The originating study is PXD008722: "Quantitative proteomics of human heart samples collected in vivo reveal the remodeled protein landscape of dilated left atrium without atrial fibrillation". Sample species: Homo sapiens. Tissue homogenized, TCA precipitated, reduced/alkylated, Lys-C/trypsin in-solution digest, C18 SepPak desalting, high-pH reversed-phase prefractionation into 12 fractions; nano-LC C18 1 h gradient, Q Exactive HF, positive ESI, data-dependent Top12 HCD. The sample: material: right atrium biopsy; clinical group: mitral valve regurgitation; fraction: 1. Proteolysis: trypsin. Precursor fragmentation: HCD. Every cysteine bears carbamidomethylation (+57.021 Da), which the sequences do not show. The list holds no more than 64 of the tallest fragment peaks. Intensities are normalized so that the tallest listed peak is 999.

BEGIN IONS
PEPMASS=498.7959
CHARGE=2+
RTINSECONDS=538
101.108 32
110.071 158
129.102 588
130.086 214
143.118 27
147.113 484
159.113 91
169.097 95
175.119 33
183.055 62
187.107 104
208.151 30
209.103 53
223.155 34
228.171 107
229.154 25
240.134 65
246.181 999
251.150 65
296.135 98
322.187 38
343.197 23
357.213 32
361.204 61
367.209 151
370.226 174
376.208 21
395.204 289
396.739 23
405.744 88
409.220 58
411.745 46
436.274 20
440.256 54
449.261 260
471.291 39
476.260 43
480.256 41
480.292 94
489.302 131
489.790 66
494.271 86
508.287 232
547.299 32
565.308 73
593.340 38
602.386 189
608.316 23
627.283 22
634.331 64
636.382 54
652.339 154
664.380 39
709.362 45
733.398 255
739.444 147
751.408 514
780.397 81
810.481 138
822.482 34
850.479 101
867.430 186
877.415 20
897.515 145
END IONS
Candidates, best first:
- VSAHIKDVK: 99%
Matched intensity: 86%
Backbone bonds with an ion: 8 of 8
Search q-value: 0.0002
Source protein: Caveolae-associated protein 4 (CAVIN4, Q5BKX8)
Species: Homo sapiens
Stretches of unproven order: none
Marked peaks: 101.108 is imm. K | 110.071 is imm. H | 129.102 is y1-H2O | 130.086 is y1-NH3 | 147.113 is y1 | 159.113 is a2 | 169.097 is b2-H2O | 187.107 is b2 | 209.103 is internal-AH | 223.155 is internal-HI-CO | 228.171 is y2-H2O | 229.154 is y2-NH3 | 240.134 is b3-H2O | 246.181 is y2 | 251.150 is internal-HI | 296.135 is internal-SAH | 322.187 is internal-AHI | 343.197 is y3-H2O | 357.213 is internal-IKD | 361.204 is y3 | 367.209 is a4 | 370.226 is y6 2+ | 376.208 is b7 2+ | 395.204 is b4 | 396.739 is y7-H2O 2+ | 405.744 is y7 2+ | 409.220 is internal-SAHI | 440.256 is y8-H2O 2+ | 449.261 is y8 2+ | 471.291 is y4-H2O | 480.292 is a5 | 489.302 is y4 | 489.790 is p-H2O 2+ | 494.271 is internal-HIKD | 508.287 is b5 | 602.386 is y5 | 636.382 is b6 | 733.398 is b7-H2O | 739.444 is y6 | 751.408 is b7 | 810.481 is y7 | 822.482 is a8 | 850.479 is b8 | 897.515 is y8